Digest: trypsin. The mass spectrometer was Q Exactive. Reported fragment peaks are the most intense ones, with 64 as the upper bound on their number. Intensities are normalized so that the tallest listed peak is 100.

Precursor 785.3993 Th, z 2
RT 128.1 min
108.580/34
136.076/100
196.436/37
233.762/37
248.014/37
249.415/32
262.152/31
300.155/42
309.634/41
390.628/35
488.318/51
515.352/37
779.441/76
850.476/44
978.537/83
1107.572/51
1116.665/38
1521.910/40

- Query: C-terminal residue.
  R, arginine.

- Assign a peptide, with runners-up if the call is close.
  {"EGLYEQAYQLLSR": "firm, 99%"}

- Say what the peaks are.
  262.152,y2 +SR
488.318,y4 +LL
779.441,y6 +YQ
850.476,y7 +A
978.537,y8 +Q
1107.572,y9 +E
300.155,b3 +EGL
136.076,imm(Y)